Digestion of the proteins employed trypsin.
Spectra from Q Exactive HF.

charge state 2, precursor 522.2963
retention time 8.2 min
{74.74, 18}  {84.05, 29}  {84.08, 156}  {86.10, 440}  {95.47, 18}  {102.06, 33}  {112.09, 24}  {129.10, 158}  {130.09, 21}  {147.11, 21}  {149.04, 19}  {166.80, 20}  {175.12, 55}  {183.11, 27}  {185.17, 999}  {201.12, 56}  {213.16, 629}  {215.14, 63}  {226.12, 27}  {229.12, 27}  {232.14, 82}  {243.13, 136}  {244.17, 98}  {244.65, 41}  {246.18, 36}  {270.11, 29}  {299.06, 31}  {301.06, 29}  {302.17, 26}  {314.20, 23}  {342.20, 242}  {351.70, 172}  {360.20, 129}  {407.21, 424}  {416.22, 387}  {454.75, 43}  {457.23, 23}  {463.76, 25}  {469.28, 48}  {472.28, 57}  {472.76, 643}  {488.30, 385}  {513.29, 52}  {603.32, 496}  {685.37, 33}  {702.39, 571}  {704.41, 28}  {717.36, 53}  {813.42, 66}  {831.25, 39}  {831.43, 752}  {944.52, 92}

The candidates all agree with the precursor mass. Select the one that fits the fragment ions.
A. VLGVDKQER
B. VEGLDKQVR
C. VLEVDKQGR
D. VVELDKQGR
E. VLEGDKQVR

The answer is C, VLEVDKQGR. Series b and y, matched ions: 6 for A, 4 for B, 15 for C, 9 for D and 9 for E.

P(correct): 99%
Interpreted peaks: 175.12: y1; 232.14: y2; 360.20: y3; 488.30: y4; 244.65: y4^2+; 603.32: y5; 302.17: y5^2+; 702.39: y6; 351.70: y6^2+; 831.43: y7; 416.22: y7^2+; 944.52: y8; 472.76: y8^2+; 213.16: b2; 342.20: b3; 685.37: y6-17; 813.42: y7-18; 407.21: y7-18^2+; 463.76: y8-18^2+; 185.17: a2; 314.20: a3; 513.29: p-18^2+; 201.12: int(EV-28); 215.14: int(LE-28); 229.12: int(EV); 243.13: int(LE); 457.23: int(LEVD); 84.05: Imm-E-18; 84.08: Imm-K-17; 86.10: Imm-L/I; 102.06: Imm-E; 112.09: Imm-R-17